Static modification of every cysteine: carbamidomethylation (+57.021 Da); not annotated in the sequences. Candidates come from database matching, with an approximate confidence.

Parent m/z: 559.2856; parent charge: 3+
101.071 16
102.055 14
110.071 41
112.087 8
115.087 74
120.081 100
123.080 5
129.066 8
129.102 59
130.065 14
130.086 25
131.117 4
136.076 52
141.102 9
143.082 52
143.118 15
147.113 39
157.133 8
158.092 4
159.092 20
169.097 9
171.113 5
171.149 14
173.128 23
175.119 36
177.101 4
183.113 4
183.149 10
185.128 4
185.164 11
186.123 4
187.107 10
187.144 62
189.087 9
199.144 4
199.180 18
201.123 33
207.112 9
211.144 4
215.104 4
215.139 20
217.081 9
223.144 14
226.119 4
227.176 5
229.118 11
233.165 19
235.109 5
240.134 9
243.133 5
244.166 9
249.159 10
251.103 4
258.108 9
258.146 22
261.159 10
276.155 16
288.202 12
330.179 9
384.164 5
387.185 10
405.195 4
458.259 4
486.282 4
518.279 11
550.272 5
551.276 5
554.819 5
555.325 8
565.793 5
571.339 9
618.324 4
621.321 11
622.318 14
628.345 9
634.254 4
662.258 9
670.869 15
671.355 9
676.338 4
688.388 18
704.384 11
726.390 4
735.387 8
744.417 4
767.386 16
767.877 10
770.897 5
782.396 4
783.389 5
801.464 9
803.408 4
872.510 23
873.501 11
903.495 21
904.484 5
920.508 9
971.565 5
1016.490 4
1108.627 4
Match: AADYM(+15.99)HVALGLLEEK
Confidence: near certain, 99%
Modifications: oxidation on M5
Error: +3.7 ppm
Intensity explained: 39%
From protein: Eosinophil peroxidase (EPX, P11678)
Stretches of unproven order: G10-L11
Peak annotations: 102.055: immonium E, 110.071: immonium H, 115.087: a(2), 129.102: y(1)-H2O, 130.086: y(1)-NH3, 136.076: immonium Y, 143.082: b(2), 147.113: y(1), 258.108: b(3), 258.146: y(2)-H2O, 276.155: y(2), 387.185: y(3)-H2O, 405.195: y(3), 518.279: y(4), 554.819: y(10)^2, 628.345: y(11)^2, 671.355: y(6)-NH3, 688.388: y(6), 735.387: y(13)-CH4SO^2, 767.386: y(13)^2, 801.464: y(7), 872.510: y(8), 971.565: y(9), 1108.627: y(10)

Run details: Material from Homo sapiens was analysed. The sample: strain: primary erythroid progenitor (CFU-E) cells; material: whole cell lysate; clinical group: healthy donor; treatment: unstimulated, growth factor deprived; method: label-free LC-MS/MS, Q Exactive. Digested with trypsin. Fragmentation by HCD.